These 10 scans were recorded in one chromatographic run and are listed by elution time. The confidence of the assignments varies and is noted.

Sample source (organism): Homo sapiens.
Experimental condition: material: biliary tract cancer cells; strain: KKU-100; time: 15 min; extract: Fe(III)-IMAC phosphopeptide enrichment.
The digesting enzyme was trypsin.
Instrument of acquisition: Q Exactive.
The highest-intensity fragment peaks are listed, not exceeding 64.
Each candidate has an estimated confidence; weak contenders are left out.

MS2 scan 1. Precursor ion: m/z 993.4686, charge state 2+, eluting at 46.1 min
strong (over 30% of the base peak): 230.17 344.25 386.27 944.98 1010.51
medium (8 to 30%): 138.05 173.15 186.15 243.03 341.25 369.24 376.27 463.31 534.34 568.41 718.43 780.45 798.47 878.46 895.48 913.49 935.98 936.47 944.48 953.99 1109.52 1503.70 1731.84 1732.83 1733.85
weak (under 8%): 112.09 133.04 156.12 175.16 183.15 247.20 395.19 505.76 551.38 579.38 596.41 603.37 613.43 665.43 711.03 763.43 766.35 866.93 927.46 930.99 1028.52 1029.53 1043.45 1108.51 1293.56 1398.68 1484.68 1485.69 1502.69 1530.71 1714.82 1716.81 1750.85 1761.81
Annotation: 230.17 cleaved tag | 386.27 b1 | 1010.51 b7-98 | 376.27 y1 | 878.46 y6 | 780.45 b5-98 | 463.31 y2 | 944.48 p-98(2+) | 718.43 y5 | 895.48 b6-98 | 534.34 y3 | 1109.52 y8 iso1 | 568.41 a3 | 1108.51 y8 | 1502.69 y12-98 | 112.09 immonium R-17 | 579.38 b3-17 | 665.43 b4-98 | 596.41 b3 | 505.76 b7-98(2+) | 133.04 immonium C(cam) | 603.37 y4-18
Interpretation: [TMT6plex]-RPIS[Phospho]DDDC[Carbamidomethyl]PSASK[TMT6plex]
Assignment confidence: fairly confident, 90%

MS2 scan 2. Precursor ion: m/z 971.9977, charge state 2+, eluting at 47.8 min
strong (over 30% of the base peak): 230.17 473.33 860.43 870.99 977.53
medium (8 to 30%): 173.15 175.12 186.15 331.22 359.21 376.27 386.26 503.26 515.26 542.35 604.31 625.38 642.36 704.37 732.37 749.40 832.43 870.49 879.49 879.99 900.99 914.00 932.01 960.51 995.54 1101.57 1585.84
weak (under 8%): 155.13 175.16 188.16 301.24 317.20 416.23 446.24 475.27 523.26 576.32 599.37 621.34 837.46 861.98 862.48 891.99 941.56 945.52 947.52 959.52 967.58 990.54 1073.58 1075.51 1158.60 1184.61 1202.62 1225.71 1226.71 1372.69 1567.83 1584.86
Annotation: 230.17 cleaved tag | 473.33 y2 | 860.43 b6 | 732.37 b5 | 376.27 y1 | 1101.57 b8 | 359.21 b1 | 832.43 a6 | 604.31 b4 | 503.26 b3 | 704.37 a5 | 542.35 y3-98 | 331.22 a1 | 1202.62 b9 | 475.27 a3 | 416.23 b2 | 1073.58 a8 | 1184.61 b9-18 | 576.32 a4 | 1372.69 b11-98
Interpretation: [TMT6plex]-EGSTQQLQTTS[Phospho]PK[TMT6plex]
Assignment confidence: fairly confident, 95%

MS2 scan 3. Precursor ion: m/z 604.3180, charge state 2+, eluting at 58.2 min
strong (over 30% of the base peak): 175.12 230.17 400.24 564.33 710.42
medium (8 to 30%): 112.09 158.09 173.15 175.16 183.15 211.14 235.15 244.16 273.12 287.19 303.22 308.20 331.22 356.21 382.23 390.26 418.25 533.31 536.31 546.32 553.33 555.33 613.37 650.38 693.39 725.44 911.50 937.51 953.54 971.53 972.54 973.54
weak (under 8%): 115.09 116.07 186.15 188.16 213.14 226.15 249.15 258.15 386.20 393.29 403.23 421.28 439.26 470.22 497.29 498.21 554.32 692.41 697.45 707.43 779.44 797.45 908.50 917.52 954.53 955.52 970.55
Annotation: 175.12 y1 | 400.24 b2-98 | 710.42 y6 | 230.17 cleaved tag | 536.31 PPLLD internal | 331.22 b1 | 303.22 a1 | 693.39 y6-17 | 613.37 y5 | 555.33 p-98(2+) | 273.12 y2-17 | 112.09 immonium R-17 | 158.09 y1-17 | 211.14 PL internal | 183.15 PL-28 internal | 308.20 PPL internal | 421.28 PPLL internal | 779.44 y7-98 | 439.26 PLLD internal | 497.29 b3-98 | 692.41 y6-18 | 498.21 b2 | 470.22 a2 | 403.23 y3 | 707.43 b5-98 | 386.20 y3-17
Interpretation: [TMT6plex]-TS[Phospho]PPLLDR
Assignment confidence: confident, 98%

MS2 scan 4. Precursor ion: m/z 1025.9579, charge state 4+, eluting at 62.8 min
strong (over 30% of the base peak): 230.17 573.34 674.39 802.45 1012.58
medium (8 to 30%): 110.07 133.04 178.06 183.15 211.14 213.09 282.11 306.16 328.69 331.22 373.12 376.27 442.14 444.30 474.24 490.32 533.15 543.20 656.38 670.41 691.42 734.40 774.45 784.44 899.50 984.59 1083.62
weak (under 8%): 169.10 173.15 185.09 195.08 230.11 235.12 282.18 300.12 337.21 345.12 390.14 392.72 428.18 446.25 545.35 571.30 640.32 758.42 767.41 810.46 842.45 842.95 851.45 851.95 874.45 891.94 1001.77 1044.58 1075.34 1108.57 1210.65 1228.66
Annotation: 802.45 b5 | 573.34 b3 | 230.17 cleaved tag | 1012.58 b7 | 674.39 b4 | 670.41 y4-64 | 1083.62 b8 | 183.15 PL-28 internal | 213.09 PD internal | 444.30 b2 | 774.45 a5 | 543.20 PSDQD internal | 110.07 immonium H | 373.12 PDC[Carbamidomethyl] internal | 331.22 b1 | 784.44 b5-18 | 211.14 PL internal | 656.38 b4-18 | 474.24 PAPAH internal | 734.40 y4 | 376.27 y1 | 533.15 PDC[Carbamidomethyl]C[Carbamidomethyl] internal | 899.50 b6 | 984.59 a7 | 490.32 y2 | 133.04 immonium C(cam) | 306.16 PAH internal | 282.11 PSD-18 internal | 185.09 PS internal | 235.12 HP internal | 545.35 a3 | 282.18 PLA internal | 169.10 AP internal | 300.12 PSD internal | 345.12 C[Carbamidomethyl]PS internal | 230.11 TQ internal | 571.30 PAPAHP internal | 1108.57 y8-98 | 428.18 PSDQ internal
Interpretation: [TMT6plex]-TLETQPLAPDC[Carbamidomethyl]C[Carbamidomethyl]PSDQDPAPAHPS[Phospho]PHAS[Phospho]PM[Oxidation]NK[TMT6plex]
Assignment confidence: fairly confident, 85%

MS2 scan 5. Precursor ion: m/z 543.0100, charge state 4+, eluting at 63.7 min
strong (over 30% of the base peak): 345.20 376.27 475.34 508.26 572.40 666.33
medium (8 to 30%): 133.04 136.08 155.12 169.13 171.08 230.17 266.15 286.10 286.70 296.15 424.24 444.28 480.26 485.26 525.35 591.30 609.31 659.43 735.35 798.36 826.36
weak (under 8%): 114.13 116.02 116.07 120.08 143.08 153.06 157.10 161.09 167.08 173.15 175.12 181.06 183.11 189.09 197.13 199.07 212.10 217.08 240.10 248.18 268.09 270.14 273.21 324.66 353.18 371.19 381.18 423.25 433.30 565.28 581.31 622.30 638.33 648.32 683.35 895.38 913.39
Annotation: 376.27 y1 | 572.40 y3 | 475.34 y2 | 666.33 b4 | 345.20 b1 | 508.26 b2 | 230.17 cleaved tag | 609.31 b3 | 286.70 y3(2+) | 169.13 PV-28 internal | 133.04 immonium C(cam) | 659.43 y4 | 826.36 b5 | 798.36 a5 | 480.26 a2 | 171.08 ST-18 internal | 136.08 immonium Y | 591.30 b3-18 | 581.31 a3 | 913.39 b6 | 199.07 ES-18 internal | 189.09 ST internal | 648.32 b4-18 | 197.13 PV internal | 638.33 a4 | 895.38 b6-18 | 217.08 ES internal | 161.09 ST-28 internal
Interpretation: [TMT6plex]-DYTGC[Carbamidomethyl]STS[Phospho]ESLSPVK[TMT6plex]
Assignment confidence: tentative, 40%
Alternatives: [TMT6plex]-DYTGC[Carbamidomethyl]STSES[Phospho]LSPVK[TMT6plex] (doubtful, 35%); [TMT6plex]-DYTGC[Carbamidomethyl]ST[Phospho]SESLSPVK[TMT6plex] (doubtful, 15%)
Positional isomers that this scan does not fully resolve.

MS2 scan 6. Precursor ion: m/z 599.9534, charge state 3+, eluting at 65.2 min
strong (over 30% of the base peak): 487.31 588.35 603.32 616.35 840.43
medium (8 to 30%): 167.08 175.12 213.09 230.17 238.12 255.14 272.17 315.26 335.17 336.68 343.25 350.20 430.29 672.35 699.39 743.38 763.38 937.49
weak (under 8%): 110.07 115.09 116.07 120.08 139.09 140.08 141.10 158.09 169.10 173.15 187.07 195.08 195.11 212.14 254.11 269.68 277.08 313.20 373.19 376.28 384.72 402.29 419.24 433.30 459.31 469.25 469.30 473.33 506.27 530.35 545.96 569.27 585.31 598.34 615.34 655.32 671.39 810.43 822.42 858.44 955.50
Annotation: 616.35 b4 | 603.32 y5 | 588.35 a4 | 487.31 b3 | 840.43 y8-98 | 230.17 cleaved tag | 937.49 y9-98 | 255.14 y2-17 | 272.17 y2 | 343.25 b1 | 430.29 b2 | 743.38 y7-98 | 763.38 b5 | 699.39 b5-64 | 672.35 y6-98 | 175.12 y1 | 315.26 a1 | 336.68 y6-98(2+) | 120.08 immonium F | 506.27 y4 | 419.24 y3 | 277.08 EM[Oxidation] internal | 195.11 PP internal | 169.10 PA internal | 158.09 y1-17 | 469.30 b3-18 | 598.34 b4-18 | 459.31 a3 | 402.29 a2 | 141.10 PA-28 internal | 469.25 y9-98(2+) | 187.07 GE internal | 585.31 y5-18
Interpretation: [TMT6plex]-LSGEM[Oxidation]PPAS[Phospho]PSFPR
Assignment confidence: confident, 99%

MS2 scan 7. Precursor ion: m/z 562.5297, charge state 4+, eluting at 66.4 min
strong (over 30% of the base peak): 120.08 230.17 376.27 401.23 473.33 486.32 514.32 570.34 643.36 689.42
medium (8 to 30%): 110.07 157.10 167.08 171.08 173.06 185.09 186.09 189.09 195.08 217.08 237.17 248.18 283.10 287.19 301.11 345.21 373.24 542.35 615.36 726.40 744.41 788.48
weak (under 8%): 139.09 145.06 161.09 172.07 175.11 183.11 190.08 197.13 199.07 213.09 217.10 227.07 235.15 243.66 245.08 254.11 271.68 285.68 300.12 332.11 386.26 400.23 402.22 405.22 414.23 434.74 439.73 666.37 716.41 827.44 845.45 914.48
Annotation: 401.23 b2 | 473.33 y2 | 514.32 b3 | 120.08 immonium F | 643.36 b4 | 376.27 y1 | 486.32 a3 | 689.42 y4-98 | 230.17 cleaved tag | 542.35 y3-98 | 373.24 a2 | 237.17 y2(2+) | 301.11 DGQ internal | 726.40 b5-18 | 217.08 SE internal | 615.36 a4 | 189.09 TS internal | 345.21 y4-98(2+) | 287.19 b1 | 744.41 b5 | 186.09 GQ internal | 173.06 DG internal | 171.08 TS-18 internal | 788.48 y5-98 | 271.68 y3-98(2+) | 199.07 SE-18 internal | 332.11 SED internal | 227.07 ED-18 internal | 827.44 b6-18 | 845.45 b6 | 716.41 a5 | 145.06 DG-28 internal | 914.48 b7-18 | 161.09 TS-28 internal | 245.08 ED internal
Interpretation: [TMT6plex]-GNIETTSEDGQVFS[Phospho]PK[TMT6plex]
Assignment confidence: confident, 99%

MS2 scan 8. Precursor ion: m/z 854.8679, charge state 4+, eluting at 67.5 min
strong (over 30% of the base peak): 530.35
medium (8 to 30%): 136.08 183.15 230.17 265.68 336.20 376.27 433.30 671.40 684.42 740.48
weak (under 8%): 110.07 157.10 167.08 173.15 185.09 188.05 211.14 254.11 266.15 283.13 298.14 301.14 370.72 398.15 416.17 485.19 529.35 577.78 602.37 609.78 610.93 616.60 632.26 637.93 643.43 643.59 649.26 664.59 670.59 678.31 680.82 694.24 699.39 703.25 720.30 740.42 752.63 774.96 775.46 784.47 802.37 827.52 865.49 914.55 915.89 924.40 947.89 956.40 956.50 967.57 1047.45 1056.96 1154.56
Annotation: 530.35 y3 | 230.17 cleaved tag | 433.30 y2 | 376.27 y1 | 265.68 y3(2+) | 740.48 y5 | 183.15 PL-28 internal | 671.40 b4 | 336.20 b4(2+) | 136.08 immonium Y | 643.43 y4 | 167.08 SP-18 internal | 185.09 SP internal | 110.07 immonium H | 370.72 b5-98(2+) | 211.14 PL internal | 157.10 SP-28 internal | 609.78 b9-98(2+) | 914.55 y7 | 740.42 b5-98 | 827.52 y6 | 678.31 b10-98(2+) | 703.25 b15(3+) | 956.50 b7-98
Interpretation: [TMT6plex]-GRLDS[Phospho]SEM[Oxidation]DHS[Phospho]ENEDYTMSSPLPGK[TMT6plex]
Assignment confidence: tentative, 55%
Alternatives: [TMT6plex]-GRLDS[Phospho]SEM[Oxidation]DHSENEDY[Phospho]TMSSPLPGK[TMT6plex] (doubtful, 20%); [TMT6plex]-GRLDS[Phospho]SEM[Oxidation]DHSENEDYT[Phospho]MSSPLPGK[TMT6plex] (doubtful, 15%)
Positional isomers that this scan does not fully resolve.

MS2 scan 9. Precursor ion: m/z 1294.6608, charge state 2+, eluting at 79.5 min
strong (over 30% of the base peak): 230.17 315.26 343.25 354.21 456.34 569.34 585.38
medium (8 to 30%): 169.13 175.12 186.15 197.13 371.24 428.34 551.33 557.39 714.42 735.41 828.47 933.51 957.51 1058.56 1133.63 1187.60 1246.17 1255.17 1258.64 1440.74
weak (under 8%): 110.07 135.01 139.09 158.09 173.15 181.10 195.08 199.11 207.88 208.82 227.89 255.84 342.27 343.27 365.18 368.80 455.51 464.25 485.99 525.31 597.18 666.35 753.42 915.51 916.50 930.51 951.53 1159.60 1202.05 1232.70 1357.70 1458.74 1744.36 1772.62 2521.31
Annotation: 230.17 cleaved tag | 343.25 b1 | 585.38 b3 | 569.34 y5 | 315.26 a1 | 456.34 b2 | 354.21 y3-17 | 175.12 y1 | 735.41 y7-98 | 714.42 b4 | 1258.64 b9 | 371.24 y3 | 933.51 y9-98 | 557.39 a3 | 1187.60 b8 | 169.13 VP-28 internal | 957.51 b6 | 828.47 b5 | 1440.74 b11-18 | 1058.56 b7 | 197.13 VP internal | 428.34 a2 | 551.33 y5-18 | 1133.63 y11-98 | 181.10 PT-18 internal | 1357.70 b10 | 199.11 PT internal | 1232.70 y12-98 | 1159.60 a8 | 158.09 y1-17
Interpretation: [TMT6plex]-LLEENETEAVTVPTPS[Phospho]PTPVR
Assignment confidence: tentative, 50%
Alternatives: [TMT6plex]-LLEENETEAVTVPT[Phospho]PSPTPVR (tentative, 45%); [TMT6plex]-LLEENETEAVT[Phospho]VPTPSPTPVR (doubtful, 5%)
Positional isomers that this scan does not fully resolve.

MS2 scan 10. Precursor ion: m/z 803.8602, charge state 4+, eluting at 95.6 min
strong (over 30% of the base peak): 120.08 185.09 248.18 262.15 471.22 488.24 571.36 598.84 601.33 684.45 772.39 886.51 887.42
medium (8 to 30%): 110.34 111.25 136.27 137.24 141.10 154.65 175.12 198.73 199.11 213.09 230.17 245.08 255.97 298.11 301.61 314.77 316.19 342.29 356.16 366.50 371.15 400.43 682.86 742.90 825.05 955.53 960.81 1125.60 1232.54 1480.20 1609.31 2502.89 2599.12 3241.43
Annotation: 488.24 y4 | 571.36 b3 | 772.39 y7 | 262.15 y2 | 886.51 b6 | 120.08 immonium F | 601.33 y5 | 185.09 PS internal | 471.22 y4-17 | 684.45 b4 | 887.42 y8 | 371.15 PSAD internal | 245.08 DE internal | 175.12 y1 | 230.17 cleaved tag | 955.53 b7-18 | 1232.54 y11
Interpretation: [TMT6plex]-LLDLSDSTS[Phospho]VAS[Phospho]FPSADETDGNLPESR
Assignment confidence: doubtful, 10%
Alternatives: [TMT6plex]-LLDLSDSTS[Phospho]VASFPS[Phospho]ADETDGNLPESR (doubtful, 10%); [TMT6plex]-LLDLSDS[Phospho]TSVAS[Phospho]FPSADETDGNLPESR (doubtful, 10%); [TMT6plex]-LLDLSDS[Phospho]TS[Phospho]VASFPSADETDGNLPESR (doubtful, 10%)
Positional isomers that this scan does not fully resolve.